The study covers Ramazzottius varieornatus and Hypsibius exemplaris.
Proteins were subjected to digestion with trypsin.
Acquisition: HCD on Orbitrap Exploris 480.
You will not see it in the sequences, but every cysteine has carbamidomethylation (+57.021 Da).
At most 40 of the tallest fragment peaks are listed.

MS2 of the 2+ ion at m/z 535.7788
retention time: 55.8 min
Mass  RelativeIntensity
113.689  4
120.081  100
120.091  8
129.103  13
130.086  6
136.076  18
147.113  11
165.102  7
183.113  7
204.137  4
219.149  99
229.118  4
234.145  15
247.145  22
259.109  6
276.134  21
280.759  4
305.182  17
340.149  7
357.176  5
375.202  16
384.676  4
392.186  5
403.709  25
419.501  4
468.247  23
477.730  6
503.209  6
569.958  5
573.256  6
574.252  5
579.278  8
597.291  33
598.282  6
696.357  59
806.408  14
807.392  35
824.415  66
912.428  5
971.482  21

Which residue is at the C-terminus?
Residue: lysine (K).

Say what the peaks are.
y1 147.11, y2 234.15, y3 305.18, y4 468.25, y5 597.29, y6 696.36, y7 824.42, y8 971.48, b2 247.15, b3 375.20, y1-H2O 129.10, y1-NH3 130.09, y5-H2O 579.28, y7-H2O 806.41, y7-NH3 807.39, y7-H2O(2+) 403.71, y8-NH3(2+) 477.73, a2 219.15, internal-VE 229.12, internal-FQ 276.13, internal-QVE 357.18, F immonium 120.08, Y immonium 136.08

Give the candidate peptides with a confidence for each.
1. VFQVEYASK (0.99)

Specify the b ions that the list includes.
b2 and b3.

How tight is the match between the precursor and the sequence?
Error in ppm: -1.3 (calculated m/z 535.7795).

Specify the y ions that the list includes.
y1, y2, y3, y4, y5, y6, y7 and y8.

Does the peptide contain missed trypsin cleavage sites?
No missed cleavages.